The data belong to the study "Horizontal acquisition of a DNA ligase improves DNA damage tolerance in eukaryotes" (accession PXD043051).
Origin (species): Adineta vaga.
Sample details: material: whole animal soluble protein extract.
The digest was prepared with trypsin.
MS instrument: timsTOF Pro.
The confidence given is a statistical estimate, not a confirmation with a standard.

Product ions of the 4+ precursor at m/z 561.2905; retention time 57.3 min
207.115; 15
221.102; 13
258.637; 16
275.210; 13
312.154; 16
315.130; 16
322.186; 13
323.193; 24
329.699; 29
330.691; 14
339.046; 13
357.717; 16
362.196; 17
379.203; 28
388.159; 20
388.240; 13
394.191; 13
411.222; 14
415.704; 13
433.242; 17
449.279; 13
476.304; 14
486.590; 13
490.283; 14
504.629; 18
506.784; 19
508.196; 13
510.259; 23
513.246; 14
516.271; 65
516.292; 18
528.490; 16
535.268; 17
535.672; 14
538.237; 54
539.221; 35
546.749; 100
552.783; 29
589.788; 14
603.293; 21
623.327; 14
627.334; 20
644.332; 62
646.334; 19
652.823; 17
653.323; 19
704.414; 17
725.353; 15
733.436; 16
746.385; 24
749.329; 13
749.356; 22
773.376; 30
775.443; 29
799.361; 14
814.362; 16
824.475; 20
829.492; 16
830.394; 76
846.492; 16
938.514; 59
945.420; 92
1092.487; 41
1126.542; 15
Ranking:
#1 EKHLPVAYVLFDGEQHGFR: 0.99
Modified residues: none
Chemical formula: C104H152N28O28
Calculated monoisotopic mass: 2241.1331 Da
Matched intensity: 53%
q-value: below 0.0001
Marked peaks: {"y4 2+": 258.64, "GEQ internal": 315.13, "y2": 322.19, "y3": 379.20, "y7 2+": 415.70, "b11 3+": 433.24, "b4-H2O": 490.28, "y4": 516.27, "y9-NH3 2+": 538.24, "y9 2+": 546.75, "y10 2+": 603.29, "y5": 644.33, "y11 2+": 652.82, "y11 2+ isotope": 653.32, "b6": 704.41, "y12-H2O 2+": 725.35, "y6": 773.38, "b7": 775.44, "y7": 830.39, "b8": 938.51, "y8": 945.42, "y9": 1092.49}